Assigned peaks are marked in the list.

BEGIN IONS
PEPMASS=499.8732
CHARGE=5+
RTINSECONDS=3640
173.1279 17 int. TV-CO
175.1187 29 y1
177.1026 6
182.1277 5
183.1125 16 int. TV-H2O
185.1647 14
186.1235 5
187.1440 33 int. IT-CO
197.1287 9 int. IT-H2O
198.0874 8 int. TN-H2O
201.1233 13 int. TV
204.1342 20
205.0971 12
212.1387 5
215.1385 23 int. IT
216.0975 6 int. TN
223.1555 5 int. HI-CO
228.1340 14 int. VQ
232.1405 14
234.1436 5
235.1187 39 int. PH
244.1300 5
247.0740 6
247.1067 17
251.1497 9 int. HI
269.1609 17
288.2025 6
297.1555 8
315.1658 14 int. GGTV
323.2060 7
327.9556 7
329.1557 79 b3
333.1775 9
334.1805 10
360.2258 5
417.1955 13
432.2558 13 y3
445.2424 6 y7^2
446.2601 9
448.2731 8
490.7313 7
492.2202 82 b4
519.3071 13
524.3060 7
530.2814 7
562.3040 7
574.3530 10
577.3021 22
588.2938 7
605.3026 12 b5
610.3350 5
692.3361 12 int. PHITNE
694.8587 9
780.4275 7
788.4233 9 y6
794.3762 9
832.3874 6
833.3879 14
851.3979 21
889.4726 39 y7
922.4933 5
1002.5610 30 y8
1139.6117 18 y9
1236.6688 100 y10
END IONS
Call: RGDYLGGTVQVIPHITNEIKER
How sure: very high
Could also be: -
Elemental formula: C109H179N33O34
Precursor error: +0.2 ppm
Matched intensity: 63%
Bonds covered: 10 of 21
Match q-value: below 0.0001
Precursor neutral mass: 2494.330 Da

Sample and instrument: Sampled organism(s): Priestia megaterium NBRC 15308 = ATCC 14581. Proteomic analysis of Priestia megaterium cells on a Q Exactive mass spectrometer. Recorded for this sample: strain: NBRC 15308 (ATCC 14581). Protein cleavage by trypsin. The measurements were made on Q Exactive.